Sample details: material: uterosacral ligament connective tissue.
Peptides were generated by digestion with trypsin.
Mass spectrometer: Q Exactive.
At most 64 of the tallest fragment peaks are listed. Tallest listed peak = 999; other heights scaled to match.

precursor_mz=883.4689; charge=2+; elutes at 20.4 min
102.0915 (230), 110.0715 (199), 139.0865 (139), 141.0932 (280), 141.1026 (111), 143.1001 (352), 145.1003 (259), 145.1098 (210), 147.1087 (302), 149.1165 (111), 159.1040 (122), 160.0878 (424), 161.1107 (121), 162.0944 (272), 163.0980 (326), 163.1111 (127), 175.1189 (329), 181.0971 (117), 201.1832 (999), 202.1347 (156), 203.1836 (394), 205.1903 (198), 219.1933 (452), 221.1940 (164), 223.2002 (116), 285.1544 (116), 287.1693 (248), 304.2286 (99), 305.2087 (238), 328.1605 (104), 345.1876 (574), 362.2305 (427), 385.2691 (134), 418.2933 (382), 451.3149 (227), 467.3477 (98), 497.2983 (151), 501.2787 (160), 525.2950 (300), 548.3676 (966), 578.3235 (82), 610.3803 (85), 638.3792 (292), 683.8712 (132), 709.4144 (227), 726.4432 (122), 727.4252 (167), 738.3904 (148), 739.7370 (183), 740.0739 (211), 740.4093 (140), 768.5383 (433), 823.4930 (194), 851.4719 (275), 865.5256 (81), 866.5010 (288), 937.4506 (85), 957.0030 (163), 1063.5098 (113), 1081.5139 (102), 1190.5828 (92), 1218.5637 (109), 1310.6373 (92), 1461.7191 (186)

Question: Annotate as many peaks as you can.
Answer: 110.0715 is imm(H) | 305.2087 is whole tag | 418.2933 is b1 | 451.3149 is y1 | 548.3676 is y2 | 578.3235 is b2 | 937.4506 is b5 | 1081.5139 is b7 | 1218.5637 is b8

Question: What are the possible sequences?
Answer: [+304.2054]-LC[+57.0215]TEQ[+0.9840]GSHPK[+304.2054] (95%)